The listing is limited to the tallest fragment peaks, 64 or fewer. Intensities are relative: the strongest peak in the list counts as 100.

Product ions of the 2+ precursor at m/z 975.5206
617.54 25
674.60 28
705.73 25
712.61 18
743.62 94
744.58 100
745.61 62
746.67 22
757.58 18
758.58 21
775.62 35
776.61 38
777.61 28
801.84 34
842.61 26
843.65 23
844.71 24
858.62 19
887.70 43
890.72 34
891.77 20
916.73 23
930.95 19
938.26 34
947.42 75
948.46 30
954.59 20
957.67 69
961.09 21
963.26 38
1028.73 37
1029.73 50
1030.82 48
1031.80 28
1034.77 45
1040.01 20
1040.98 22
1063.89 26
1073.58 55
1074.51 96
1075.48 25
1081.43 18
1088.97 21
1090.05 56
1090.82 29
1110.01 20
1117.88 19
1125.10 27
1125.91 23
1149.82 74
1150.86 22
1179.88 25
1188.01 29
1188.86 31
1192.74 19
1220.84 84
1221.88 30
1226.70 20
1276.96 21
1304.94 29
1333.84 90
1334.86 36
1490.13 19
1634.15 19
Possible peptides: {"SFLLGVLADFNVNDGAAVK": "99%"}
PTMs: none; Molecular formula: C89H140N22O27; Backbone bonds with an ion: 8 of 18; Order taken from the database: S1-F2, L3-V6, N11-V12, N13-A16, A17-K19
Fragment annotation: y7 at 674.60, y9 at 887.70, y10 at 1034.77, y11 at 1149.82, y12 at 1220.84, y13 at 1333.84, y17^2 at 858.62, b6 at 617.54, b8 at 801.84, b9 at 916.73, b10 at 1063.89, b12 at 1276.96, b16 at 1634.15, b7-H2O at 712.61, y11+i at 1150.86, y12+i at 1221.88, y13+i at 1334.86

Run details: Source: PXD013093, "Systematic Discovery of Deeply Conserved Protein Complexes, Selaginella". The sample analysed here came from Selaginella moellendorffii. Sample conditions: run type: fraction series; material: green tissue; extract: native protein extract, size exclusion chromatography; fraction: SEC fraction 20. enzyme=trypsin. Instrument | Orbitrap Fusion Lumos. Low-resolution MS/MS; allow 0.5 m/z on fragment masses.